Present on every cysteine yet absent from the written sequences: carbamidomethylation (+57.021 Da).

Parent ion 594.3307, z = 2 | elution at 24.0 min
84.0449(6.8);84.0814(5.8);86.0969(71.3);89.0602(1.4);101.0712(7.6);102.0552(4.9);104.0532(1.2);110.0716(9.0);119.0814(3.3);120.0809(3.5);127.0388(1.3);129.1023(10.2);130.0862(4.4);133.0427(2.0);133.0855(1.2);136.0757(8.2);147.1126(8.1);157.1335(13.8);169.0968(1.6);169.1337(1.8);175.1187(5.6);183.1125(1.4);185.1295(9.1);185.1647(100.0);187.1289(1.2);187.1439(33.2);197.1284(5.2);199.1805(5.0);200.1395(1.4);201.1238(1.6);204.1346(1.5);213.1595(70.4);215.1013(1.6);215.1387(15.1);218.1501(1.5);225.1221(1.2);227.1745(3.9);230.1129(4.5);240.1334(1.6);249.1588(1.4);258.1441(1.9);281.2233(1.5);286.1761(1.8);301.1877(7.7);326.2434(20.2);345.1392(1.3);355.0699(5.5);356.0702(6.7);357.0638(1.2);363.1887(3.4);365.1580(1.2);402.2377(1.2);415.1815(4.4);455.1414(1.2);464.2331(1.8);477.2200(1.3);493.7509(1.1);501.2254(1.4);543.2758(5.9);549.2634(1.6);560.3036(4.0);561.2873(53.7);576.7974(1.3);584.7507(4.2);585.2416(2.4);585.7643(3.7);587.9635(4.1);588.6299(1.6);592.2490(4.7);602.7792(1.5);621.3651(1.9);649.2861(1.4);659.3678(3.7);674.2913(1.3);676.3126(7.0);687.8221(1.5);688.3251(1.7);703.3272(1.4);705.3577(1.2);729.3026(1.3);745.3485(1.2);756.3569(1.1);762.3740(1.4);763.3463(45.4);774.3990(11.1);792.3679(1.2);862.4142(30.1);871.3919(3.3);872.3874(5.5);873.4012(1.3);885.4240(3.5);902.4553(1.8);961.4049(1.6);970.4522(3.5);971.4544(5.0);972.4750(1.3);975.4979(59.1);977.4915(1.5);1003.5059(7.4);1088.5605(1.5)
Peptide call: VILVSDPTTDK, 99%
Modified residues: none
Elemental formula: C52H90N12O19
Calculated mass: 1186.6445 Da
Explained intensity: 64%
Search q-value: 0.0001
Species: Nezara viridula
Annotated peaks: K-NH3 immonium at 84.0814 | L/I immonium at 86.0969 | y1-H2O at 129.1023 | y1-NH3 at 130.0862 | y1 at 147.1126 | a2 at 185.1647 | internal-IL-CO at 199.1805 | b2 at 213.1595 | internal-IL at 227.1745 | b3 at 326.2434 | y3 at 363.1887 | internal-DPTT at 415.1815 | y4 at 464.2331 | y5-H2O at 543.2758 | y5 at 561.2873 | y6 at 676.3126 | y7 at 763.3463 | y8 at 862.4142 | y9 at 975.4979

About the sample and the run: The sample under study is from Nezara viridula. Conditions of this sample: material: salivary glands; sex and stage: mature female; extract: soluble protein extract, trypsin digest. The digesting enzyme was trypsin. Note that the instrument was Q Exactive Plus.